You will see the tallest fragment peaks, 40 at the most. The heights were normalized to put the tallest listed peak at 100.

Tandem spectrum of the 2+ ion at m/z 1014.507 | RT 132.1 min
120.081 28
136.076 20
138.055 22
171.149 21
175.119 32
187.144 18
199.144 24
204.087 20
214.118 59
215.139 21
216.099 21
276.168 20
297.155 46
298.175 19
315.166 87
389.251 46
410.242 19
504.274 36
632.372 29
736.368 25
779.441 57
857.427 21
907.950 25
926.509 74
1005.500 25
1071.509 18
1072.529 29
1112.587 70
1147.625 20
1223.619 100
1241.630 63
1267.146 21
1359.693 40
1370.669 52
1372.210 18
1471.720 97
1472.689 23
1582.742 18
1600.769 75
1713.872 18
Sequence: VNTLETEEWFFKDITR
Confidence in the match: 99%
Modified residues: none
Formula: C93H138N22O29
Calculated monoisotopic mass: 2027.0000 Da
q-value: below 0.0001
Source protein: Tyrosine-protein kinase Lyn (Lyn, P25911)
Position in protein: 121-136
Stretches of unproven order: V1-N2
Ion assignments:
120.081 28 imm F
136.076 20 none
138.055 22 none
171.149 21 none
175.119 32 y1+
187.144 18 TL-CO internal
199.144 24 none
204.087 20 none
214.118 59 b2+
215.139 21 TL internal
216.099 21 NT internal
276.168 20 y2+
297.155 46 b3-H2O+
298.175 19 none
315.166 87 b3+
389.251 46 y3+
410.242 19 b4-H2O+
504.274 36 y4+
632.372 29 y5+
736.368 25 y11++
779.441 57 y6+
857.427 21 y13++
907.950 25 y14++
926.509 74 y7+
1005.500 25 prec-H2O++
1071.509 18 none
1072.529 29 none
1112.587 70 y8+
1147.625 20 none
1223.619 100 y9-H2O+
1241.630 63 y9+
1267.146 21 none
1359.693 40 none
1370.669 52 y10+
1372.210 18 none
1471.720 97 y11+
1472.689 23 none
1582.742 18 y12-H2O+
1600.769 75 y12+
1713.872 18 none

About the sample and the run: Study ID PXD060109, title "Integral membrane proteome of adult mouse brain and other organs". Sample origin: Mus musculus. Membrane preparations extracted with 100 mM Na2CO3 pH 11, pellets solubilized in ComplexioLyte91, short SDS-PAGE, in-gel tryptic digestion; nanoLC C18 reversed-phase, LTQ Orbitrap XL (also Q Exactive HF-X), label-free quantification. The sample: genotype: wild type; material: spleen; extract: integral membrane fraction (carbonate-extracted); time: adult. The protease used was trypsin.